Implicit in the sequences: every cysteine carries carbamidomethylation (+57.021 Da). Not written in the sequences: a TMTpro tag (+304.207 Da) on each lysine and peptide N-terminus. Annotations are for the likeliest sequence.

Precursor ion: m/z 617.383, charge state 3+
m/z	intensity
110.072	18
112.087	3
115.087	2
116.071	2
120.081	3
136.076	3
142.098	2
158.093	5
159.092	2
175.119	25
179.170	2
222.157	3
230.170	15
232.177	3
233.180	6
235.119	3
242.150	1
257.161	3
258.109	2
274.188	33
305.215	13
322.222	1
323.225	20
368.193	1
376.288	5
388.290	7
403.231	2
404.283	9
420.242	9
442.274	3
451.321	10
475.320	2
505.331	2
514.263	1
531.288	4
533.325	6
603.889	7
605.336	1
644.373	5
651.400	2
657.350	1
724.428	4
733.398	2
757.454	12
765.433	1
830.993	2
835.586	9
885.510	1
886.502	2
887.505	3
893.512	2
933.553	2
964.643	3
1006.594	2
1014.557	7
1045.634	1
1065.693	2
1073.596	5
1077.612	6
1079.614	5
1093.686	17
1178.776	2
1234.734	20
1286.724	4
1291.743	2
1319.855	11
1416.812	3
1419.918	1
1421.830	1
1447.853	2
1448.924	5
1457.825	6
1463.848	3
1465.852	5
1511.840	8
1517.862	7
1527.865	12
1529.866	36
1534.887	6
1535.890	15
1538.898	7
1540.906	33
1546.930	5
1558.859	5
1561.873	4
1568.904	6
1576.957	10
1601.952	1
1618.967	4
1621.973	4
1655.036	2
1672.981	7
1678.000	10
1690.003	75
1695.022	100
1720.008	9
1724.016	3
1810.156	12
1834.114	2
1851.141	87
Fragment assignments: 112.087: immonium R-NH3, 158.093: y1-NH3, 175.119: y1, 257.161: y2-NH3, 274.188: y2, 305.215: whole tag, 376.288: a1, 403.231: y3, 404.283: b1, 514.263: y4-NH3, 531.288: y4, 603.889: b5^2, 644.373: y5, 757.454: y6, 886.502: y7, 964.643: b3, 1014.557: y8, 1065.693: a4, 1093.686: b4, 1319.855: b6, 1576.957: b8
Candidates: {"VKQELLQEVR": "firm, 99%"}
Theoretical neutral mass: 1849.1282 Da | Explained intensity: 21% | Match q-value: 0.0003 | Residues whose order the peaks leave open: none

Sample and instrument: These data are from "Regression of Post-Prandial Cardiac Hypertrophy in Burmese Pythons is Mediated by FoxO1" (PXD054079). Source species: Python bivittatus. Conditions of this sample: material: heart ventricle tissue; mixed: pooled feeding timepoints (TMT multiplex). Proteins were cut into peptides with trypsin. Acquisition was done on Q Exactive HF-X. Charge deconvolution was applied to those fragments whose charge was readable.